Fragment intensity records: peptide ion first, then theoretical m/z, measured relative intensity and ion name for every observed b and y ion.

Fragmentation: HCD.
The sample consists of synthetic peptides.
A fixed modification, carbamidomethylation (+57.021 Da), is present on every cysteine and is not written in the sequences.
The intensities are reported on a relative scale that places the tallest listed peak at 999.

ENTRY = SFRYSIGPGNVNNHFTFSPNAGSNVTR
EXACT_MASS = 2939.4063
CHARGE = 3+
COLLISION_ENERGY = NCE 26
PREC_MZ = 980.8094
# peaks
175.119,103 y1
391.209,117 b3
458.236,62 y9++
540.267,58 b10++
589.801,93 b11++
633.331,103 y6
641.304,83 b5
646.823,44 b12++
703.844,59 b13++
704.369,95 y7
754.388,312 b6
767.873,210 y14++
772.374,733 b14++
811.410,133 b7
818.411,55 y8
845.908,796 b15++
881.916,85 y16++
896.432,553 b16++
915.464,999 y9
931.451,85 y17++
965.484,53 b9
969.966,258 b17++
1002.496,620 y10
1013.482,331 b18++
1065.509,96 y20++
1079.527,63 b10
1094.020,219 y21++
1119.030,55 b20++
1149.565,441 y11
1150.562,278 y22++
1154.548,65 b21++
1178.595,116 b11
1250.612,856 y12
1275.610,79 y24++
1292.638,135 b12
1397.681,449 y13
1406.681,205 b13
1534.740,59 y14

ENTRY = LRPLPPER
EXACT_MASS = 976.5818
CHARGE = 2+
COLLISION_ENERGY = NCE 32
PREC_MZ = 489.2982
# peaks
175.119,364 y1
249.637,44 y4++
270.192,308 b2
289.195,95 b5++
337.721,9 b6++
354.706,56 y6++
432.756,42 y7++
480.329,124 b4
498.267,226 y4
577.382,25 b5
611.351,14 y5
708.404,999 y6
803.477,253 b7

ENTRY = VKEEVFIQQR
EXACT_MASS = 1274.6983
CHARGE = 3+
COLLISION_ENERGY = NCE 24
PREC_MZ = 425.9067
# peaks
175.119,52 y1
216.122,29 y3++
228.171,25 b2
272.664,98 y4++
293.166,14 b5++
303.178,213 y2
346.198,53 y5++
357.213,13 b3
366.700,22 b6++
423.242,9 b7++
431.236,999 y3
486.256,119 b4
544.320,562 y4
585.324,279 b5
588.822,45 y9++
691.389,219 y5
732.393,442 b6
845.477,40 b7

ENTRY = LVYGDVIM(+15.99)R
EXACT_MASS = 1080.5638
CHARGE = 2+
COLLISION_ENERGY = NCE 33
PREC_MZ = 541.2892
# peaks
175.119,109 y1
213.160,421 b2
322.154,51 y2
376.223,11 b3
435.238,152 y3
534.307,205 y4
548.271,24 b5
649.334,179 y5
706.355,635 y6
869.419,999 y7
968.487,52 y8

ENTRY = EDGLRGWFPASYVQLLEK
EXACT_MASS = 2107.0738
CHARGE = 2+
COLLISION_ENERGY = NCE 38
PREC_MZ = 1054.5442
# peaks
147.113,427 y1
276.155,353 y2
389.239,399 y3
502.324,264 y4
529.756,165 b9++
565.275,228 b10++
571.283,113 b5
608.791,252 b11++
628.305,96 b6
630.382,137 y5
690.323,177 b12++
729.451,51 y6
739.857,94 b13++
814.384,182 b7
961.453,999 b8
1129.542,257 b10
1147.636,58 y10
1216.575,376 b11
1379.638,376 b12
1478.706,319 b13
1606.765,164 b14

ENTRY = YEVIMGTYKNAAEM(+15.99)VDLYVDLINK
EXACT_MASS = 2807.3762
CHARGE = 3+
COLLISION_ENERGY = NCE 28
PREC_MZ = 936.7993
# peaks
147.113,98 y1
261.156,269 y2
293.113,999 b2
374.240,110 y3
392.182,656 b3
487.324,99 y4
505.266,189 b4
602.351,186 y5
636.306,134 b5
701.419,137 y6
864.483,359 y7
926.480,152 y16++
977.567,130 y8
1087.046,413 y19++
1092.594,408 y9
1152.566,340 y20++
1191.662,181 y10
1209.108,134 y21++